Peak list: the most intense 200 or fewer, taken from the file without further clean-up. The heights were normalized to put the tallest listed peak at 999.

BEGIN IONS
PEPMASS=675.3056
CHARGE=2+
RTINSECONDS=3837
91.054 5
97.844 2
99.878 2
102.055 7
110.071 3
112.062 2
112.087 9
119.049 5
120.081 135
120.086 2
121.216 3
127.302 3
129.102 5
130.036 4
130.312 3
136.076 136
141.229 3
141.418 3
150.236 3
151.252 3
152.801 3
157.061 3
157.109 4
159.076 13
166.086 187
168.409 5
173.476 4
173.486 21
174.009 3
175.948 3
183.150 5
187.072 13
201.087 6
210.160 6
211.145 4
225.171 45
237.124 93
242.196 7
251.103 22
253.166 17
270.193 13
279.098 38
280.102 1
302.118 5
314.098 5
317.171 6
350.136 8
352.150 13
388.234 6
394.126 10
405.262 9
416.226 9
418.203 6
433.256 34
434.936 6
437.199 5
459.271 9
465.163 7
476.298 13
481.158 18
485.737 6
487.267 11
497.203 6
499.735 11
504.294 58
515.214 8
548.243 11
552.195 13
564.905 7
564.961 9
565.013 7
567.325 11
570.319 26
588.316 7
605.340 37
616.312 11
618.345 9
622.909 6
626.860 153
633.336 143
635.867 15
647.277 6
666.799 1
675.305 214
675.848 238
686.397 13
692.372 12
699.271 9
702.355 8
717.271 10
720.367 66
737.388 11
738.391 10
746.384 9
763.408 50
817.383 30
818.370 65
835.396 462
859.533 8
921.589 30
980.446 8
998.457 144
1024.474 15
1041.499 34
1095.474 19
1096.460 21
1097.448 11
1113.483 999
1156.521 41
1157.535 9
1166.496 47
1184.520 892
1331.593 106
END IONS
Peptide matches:
1. RLYAESDYDAF (confidence 0.99)
Mods: none; Formula: C61H84N14O21; Intensity explained: 79%; Backbone bonds with an ion: 9 of 10; Protein match: Probable ATP-dependent RNA helicase DHX34 (DHX34, Q14147); Position in protein: 502-512; Taxon: Homo sapiens
Fragment assignments: 1113.483 = b_9+, 1184.520 = b_10+, 835.396 = b_7+, 675.305 = parent++, 166.086 = y_1+, 998.457 = b_8+, 633.336 = b_5+, 136.076 = imm(Y), 120.081 = imm(F), 237.124 = y_2+, 720.367 = b_6+, 818.370 = b_7-NH3+, 504.294 = b_4+, 1156.521 = a_10+, 279.098 = int DY, 605.340 = a_5+, 433.256 = b_3+, 817.383 = b_7-H2O+, 251.103 = int DY-CO, 1096.460 = b_9-NH3+, 1095.474 = b_9-H2O+, 481.158 = int SDYD, 253.166 = b_2-NH3+, 159.076 = int DA-CO, 187.072 = int DA, 352.150 = y_3+, 270.193 = b_2+, 476.298 = a_4+, 692.372 = a_6+, 616.312 = b_5-NH3+, 487.267 = b_4-NH3+, 548.243 = b_9-H2O++, 499.735 = b_8++, 717.271 = y_6+, 394.126 = int DYD, 416.226 = b_3-NH3+, 112.087 = imm(R-NH3), 405.262 = a_3+, 350.136 = int YDA, 515.214 = y_4+, 702.355 = b_6-H2O+, 980.446 = b_8-H2O+, 102.055 = imm(E), 465.163 = int DYDA, 242.196 = a_2+, 418.203 = b_7++, 497.203 = y_4-H2O+, 201.087 = int AE, 317.171 = b_5++, 280.102 = int DY isotope

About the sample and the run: Organism: Homo sapiens. Recorded for this sample: run type: fraction series; strain: SK-N-MC expressing HLA-A*02:01; material: cells; health: Ewing sarcoma; treatment: untreated; extract: HLA class I peptides (bb7.2 immunoprecipitation); fraction: 1. Undigested sample; no protease applied. Spectra from Orbitrap Fusion.